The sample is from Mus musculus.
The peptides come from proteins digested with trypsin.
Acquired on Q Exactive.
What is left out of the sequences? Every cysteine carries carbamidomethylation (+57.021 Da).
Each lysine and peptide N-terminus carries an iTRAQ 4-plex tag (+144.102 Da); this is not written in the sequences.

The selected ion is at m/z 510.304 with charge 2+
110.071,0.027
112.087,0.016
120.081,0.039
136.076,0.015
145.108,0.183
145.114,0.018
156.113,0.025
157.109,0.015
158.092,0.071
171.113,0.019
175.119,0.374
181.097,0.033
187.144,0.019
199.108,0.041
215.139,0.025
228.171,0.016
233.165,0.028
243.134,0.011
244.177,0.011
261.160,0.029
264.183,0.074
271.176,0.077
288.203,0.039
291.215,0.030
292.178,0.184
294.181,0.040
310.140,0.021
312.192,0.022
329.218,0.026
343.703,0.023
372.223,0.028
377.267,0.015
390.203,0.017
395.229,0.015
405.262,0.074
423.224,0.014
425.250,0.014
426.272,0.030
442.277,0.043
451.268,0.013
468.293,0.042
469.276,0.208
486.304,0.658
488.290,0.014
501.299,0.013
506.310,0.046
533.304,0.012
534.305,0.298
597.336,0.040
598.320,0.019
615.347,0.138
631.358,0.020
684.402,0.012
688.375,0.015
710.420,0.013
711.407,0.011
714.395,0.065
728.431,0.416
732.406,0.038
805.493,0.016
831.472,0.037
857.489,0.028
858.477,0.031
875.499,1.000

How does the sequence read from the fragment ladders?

The precursor at m/z 510.304, charge 2+, has a neutral mass of 1018.593 Da.

y ladder from the C-terminus, baseline water + proton = 19.018:
y1 175.119: +156.101 = R
y2 288.203: +113.084 = L/I
y4 486.304: +198.101 = a gap consistent with P + T
y5 615.347: +129.043 = E
y6 728.431: +113.084 = L/I
Intact peptide (MH+) less the final y ion: 291.17 = F with the terminal +144.10

b ions read from the N-terminal end; the starting point is a proton (1.007):
b1 292.178: +291.171 = F with the terminal +144.10
b2 405.262: +113.084 = L/I
b3 534.305: +129.043 = E
b4 631.358: +97.053 = P
b5 732.406: +101.048 = T
Last b -> MH+ - H2O (whole peptide): 269.18 = a gap consistent with L/I + R

FLEPTLR matches; calculated mass 1018.593 Da. These steps cannot tell L from I.

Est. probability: 0.99
Fragment matches:
mz,ion
175.119,y1
288.203,y2
486.304,y4
615.347,y5
728.431,y6
292.178,b1
405.262,b2
534.305,b3
631.358,b4
732.406,b5
157.109,y1-H2O
158.092,y1-NH3
271.176,y2-NH3
372.223,y3-NH3
468.293,y4-H2O
469.276,y4-NH3
597.336,y5-H2O
598.320,y5-NH3
710.420,y6-H2O
711.407,y6-NH3
714.395,b5-H2O
264.183,a1
377.267,a2
506.310,a3
501.299,prec-H2O++
171.113,int(PT-CO)
181.097,int(PT-H2O)
187.144,int(TL-CO)
199.108,int(PT)
215.139,int(TL)
243.134,int(LE)
294.181,int(PTL-H2O)
312.192,int(PTL)
112.087,immonium R-NH3
120.081,immonium F
145.108,cleaved tag